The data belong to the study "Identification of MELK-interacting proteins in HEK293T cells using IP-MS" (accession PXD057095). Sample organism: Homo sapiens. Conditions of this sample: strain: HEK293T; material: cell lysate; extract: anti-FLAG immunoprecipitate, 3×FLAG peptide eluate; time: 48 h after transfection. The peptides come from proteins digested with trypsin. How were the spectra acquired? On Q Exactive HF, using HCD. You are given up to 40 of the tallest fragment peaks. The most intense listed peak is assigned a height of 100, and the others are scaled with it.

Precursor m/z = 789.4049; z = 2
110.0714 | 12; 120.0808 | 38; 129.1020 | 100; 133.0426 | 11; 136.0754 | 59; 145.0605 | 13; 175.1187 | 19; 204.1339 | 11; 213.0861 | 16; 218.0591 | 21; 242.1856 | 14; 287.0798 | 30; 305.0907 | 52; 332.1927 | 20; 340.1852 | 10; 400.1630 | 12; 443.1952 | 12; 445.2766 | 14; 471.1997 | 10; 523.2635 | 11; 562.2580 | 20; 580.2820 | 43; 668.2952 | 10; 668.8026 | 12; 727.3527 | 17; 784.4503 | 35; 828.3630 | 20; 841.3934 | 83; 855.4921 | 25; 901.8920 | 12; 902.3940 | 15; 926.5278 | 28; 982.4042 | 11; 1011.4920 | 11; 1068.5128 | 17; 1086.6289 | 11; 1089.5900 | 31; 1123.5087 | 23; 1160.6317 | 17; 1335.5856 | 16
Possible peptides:
- C[Carbamidomethyl]GSLAYAAPELIQGK [99%]
Precursor error: +2.1 ppm
Matched intensity: 52%
Cleavages seen: 10 of 14
Assigned peaks: 204.1339 (y2 +GK), 332.1927 (y3 +Q), 445.2766 (y4 +I), 784.4503 (y7 +PEL), 855.4921 (y8 +A), 926.5278 (y9 +A), 1089.5900 (y10 +Y), 1160.6317 (y11 +A), 218.0591 (b2 +C[Carbamidomethyl]G), 305.0907 (b3 +S), 129.1020 (y1-18), 287.0798 (b3-18), 400.1630 (b4-18), 471.1997 (b5-18), 133.0426 (a1), 340.1852 (int. PEL), 136.0754 (imm Y)